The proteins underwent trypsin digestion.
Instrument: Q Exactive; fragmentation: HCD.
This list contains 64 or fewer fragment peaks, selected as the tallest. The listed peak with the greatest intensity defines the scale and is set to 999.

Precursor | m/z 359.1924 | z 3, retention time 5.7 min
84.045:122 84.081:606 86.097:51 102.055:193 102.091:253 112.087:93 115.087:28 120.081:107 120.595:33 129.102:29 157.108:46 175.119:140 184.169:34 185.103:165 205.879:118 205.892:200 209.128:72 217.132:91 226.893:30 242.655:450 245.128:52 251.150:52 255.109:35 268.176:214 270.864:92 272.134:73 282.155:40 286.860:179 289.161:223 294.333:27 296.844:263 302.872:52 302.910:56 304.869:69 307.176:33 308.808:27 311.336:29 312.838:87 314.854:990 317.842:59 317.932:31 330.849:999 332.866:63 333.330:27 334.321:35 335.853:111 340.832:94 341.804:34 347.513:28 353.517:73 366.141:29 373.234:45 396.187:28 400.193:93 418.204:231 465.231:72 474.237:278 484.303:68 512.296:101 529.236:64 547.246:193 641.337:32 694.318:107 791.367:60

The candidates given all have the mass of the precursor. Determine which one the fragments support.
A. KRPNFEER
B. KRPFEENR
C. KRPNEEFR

Answer: B (KRPFEENR). Per candidate, the matched b and y ions number 5 for A, 8 for B and 5 for C.

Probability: 0.99
Peak annotations: imm E-H2O at 84.045, imm K-NH3 at 84.081, imm E at 102.055, imm R-NH3 at 112.087, imm F at 120.081, y(1)-H2O at 157.108, y(1) at 175.119, b(2)-NH3 at 268.176, y(2)-NH3 at 272.134, y(2) at 289.161, precursor-NH3^3 at 353.517, y(6)^2 at 396.187, y(3)-H2O at 400.193, y(3) at 418.204, y(7)-H2O^2 at 465.231, y(7)^2 at 474.237, b(4)-NH3 at 512.296, y(4)-H2O at 529.236, y(4) at 547.246, b(5)-NH3 at 641.337, y(5) at 694.318, y(6) at 791.367